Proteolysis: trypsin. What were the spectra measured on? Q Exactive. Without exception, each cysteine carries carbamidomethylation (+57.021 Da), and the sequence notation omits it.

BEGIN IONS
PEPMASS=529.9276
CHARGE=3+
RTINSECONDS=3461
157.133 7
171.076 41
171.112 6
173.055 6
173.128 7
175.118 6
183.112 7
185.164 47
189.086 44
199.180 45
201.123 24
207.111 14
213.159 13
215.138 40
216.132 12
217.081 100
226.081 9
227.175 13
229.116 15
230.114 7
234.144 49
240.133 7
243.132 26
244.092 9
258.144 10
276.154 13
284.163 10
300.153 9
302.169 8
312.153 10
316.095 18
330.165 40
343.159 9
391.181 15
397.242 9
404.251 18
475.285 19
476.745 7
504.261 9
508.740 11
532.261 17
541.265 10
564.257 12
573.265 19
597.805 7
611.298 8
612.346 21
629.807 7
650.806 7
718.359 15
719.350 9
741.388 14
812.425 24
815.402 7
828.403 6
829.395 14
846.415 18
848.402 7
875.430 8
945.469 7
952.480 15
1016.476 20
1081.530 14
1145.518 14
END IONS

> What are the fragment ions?
y2 +SK 234.144; y4 +GI 404.251; y5 +A 475.285; y6 +H 612.346; y7 +E 741.388; y8 +A 812.425; y10 +GM[Oxidation] 1016.476; y10^2 508.740; y11 +E 1145.518; y11^2 573.265; y12^2 +I 629.807; b2 +TD 217.081; b3 +L 330.165; y2-H2O 216.132; y10-CH4SO 952.480; y10-CH4SO^2 476.745; y11-CH4SO 1081.530; y11-CH4SO^2 541.265; y11-H2O^2 564.257; y12-CH4SO^2 597.805; b3-H2O 312.153; b6-H2O 611.298; a2 189.086; a3 302.169; int. GI 171.112; int. IS-CO 173.128; int. IS-H2O 183.112; int. LI-CO 199.180; int. IS 201.123; int. IE-CO 215.138; int. LI 227.175; int. DL 229.116; int. GIS-H2O 240.133; int. IE 243.132; int. GIS 258.144; int. IEG 300.153

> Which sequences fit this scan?
TDLIEGM[Oxidation]AEHAGISK
Chance of being right: 99%

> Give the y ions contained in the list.
y2, y4, y5, y6, y7, y8, y10, y11 and y12.

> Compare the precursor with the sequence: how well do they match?
Referenced to the computed m/z of 529.9276, the error is 0.0 ppm.

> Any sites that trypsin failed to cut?
None.

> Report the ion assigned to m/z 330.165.
The m/z 330.165 peak is b3, meaning the first 3 residues (TDL), charge 1+.